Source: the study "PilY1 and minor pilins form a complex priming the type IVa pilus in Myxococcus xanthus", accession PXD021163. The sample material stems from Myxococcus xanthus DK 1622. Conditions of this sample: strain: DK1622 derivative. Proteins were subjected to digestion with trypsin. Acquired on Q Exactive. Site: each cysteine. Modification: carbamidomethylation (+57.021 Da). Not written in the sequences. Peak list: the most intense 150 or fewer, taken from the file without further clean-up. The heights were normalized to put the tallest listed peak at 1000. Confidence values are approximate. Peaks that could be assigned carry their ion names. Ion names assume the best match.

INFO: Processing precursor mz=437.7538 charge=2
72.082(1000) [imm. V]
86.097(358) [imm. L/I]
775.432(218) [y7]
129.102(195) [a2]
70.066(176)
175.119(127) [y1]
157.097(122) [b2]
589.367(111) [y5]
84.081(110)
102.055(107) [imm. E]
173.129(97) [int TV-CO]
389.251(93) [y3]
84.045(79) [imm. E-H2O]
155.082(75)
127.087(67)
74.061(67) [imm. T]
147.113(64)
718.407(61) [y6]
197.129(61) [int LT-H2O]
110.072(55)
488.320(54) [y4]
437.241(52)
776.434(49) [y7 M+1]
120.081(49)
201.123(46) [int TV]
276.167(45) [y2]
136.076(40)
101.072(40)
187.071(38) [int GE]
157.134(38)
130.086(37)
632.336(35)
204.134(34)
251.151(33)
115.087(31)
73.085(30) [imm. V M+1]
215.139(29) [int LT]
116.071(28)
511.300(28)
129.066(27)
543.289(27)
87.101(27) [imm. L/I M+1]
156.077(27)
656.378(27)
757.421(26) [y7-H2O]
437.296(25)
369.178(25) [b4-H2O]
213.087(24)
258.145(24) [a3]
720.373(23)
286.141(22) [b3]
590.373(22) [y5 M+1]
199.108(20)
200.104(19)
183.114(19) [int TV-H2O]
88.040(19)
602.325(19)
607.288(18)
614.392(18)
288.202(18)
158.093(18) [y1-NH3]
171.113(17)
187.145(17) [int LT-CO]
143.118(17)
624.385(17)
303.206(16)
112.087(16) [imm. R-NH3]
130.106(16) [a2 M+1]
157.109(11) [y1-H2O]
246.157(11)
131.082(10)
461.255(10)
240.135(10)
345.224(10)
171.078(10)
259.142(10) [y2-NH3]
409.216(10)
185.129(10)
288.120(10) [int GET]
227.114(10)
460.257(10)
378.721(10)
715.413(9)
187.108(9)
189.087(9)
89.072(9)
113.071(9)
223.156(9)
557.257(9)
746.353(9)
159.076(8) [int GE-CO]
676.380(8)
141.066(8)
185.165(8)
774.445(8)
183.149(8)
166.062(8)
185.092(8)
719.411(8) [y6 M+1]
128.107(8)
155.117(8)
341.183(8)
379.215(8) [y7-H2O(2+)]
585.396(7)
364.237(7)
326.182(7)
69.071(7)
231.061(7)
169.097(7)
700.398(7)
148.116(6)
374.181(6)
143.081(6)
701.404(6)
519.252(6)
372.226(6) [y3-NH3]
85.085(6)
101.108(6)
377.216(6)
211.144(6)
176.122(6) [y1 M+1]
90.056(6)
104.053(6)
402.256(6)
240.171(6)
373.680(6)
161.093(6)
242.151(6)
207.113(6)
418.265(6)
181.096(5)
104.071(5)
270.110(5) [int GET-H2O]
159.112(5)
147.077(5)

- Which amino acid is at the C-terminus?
  Residue: arginine (R).

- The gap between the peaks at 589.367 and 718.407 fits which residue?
  The gap is 129.040, which matches glutamate (E), residue mass 129.043.

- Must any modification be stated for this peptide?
  The answer is no.

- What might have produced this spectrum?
  VGETVLTR (99%)